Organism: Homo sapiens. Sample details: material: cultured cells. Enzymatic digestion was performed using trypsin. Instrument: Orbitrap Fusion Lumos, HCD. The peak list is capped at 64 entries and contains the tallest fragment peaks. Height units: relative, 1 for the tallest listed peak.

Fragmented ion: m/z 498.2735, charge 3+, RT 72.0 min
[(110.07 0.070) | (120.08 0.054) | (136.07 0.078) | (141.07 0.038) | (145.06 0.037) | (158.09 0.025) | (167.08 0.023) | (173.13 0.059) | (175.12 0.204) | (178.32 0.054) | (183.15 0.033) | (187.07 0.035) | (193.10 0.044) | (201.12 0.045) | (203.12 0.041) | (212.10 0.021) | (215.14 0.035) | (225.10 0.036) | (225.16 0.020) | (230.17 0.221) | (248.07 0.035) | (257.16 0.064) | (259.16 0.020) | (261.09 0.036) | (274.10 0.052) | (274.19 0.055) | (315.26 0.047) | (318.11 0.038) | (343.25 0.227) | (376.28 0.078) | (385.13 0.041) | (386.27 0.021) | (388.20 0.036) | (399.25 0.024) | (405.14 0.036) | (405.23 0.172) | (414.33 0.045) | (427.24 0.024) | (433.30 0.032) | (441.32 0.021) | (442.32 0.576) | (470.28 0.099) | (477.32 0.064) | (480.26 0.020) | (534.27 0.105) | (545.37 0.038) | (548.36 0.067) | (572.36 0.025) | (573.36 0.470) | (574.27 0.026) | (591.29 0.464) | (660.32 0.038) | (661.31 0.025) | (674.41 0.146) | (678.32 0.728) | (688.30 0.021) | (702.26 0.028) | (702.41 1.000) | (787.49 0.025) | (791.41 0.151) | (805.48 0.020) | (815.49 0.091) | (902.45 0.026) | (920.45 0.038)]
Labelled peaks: 175.12 y1 +R | 274.19 y2 +V | 405.23 y3 +M | 203.12 y3(2+) | 534.27 y4 +E | 591.29 y5 +G | 678.32 y6 +S | 791.41 y7 +L | 920.45 y8 +E | 343.25 b1 +(tmt)-L | 442.32 b2 +V | 573.36 b3 +M | 702.41 b4 +E | 815.49 b5 +L | 158.09 y1-NH3 | 257.16 y2-NH3 | 388.20 y3-NH3 | 574.27 y5-NH3 | 660.32 y6-H2O | 902.45 y8-H2O | 315.26 a1 | 414.33 a2 | 545.37 a3 | 674.41 a4 | 787.49 a5 | 145.06 internal SG | 173.13 internal LS-CO | 187.07 internal GE | 201.12 internal LS | 261.09 internal ME | 274.10 internal SGE | 318.11 internal GEM | 405.14 internal SGEM | 230.17 tag ion
Peptide call: (tmt)-LVMELSGEMVR - 0.99
Formula: C61[13C]4H114N15[15N]O19S2; Precursor error: -0.4 ppm; Share of listed intensity explained: 82%; Backbone bonds with an ion: 10 of 10; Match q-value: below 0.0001; Source protein: NADH dehydrogenase [ubiquinone] iron-sulfur protein 2, mitochondrial (NDUFS2, O75306); Residues: 97-107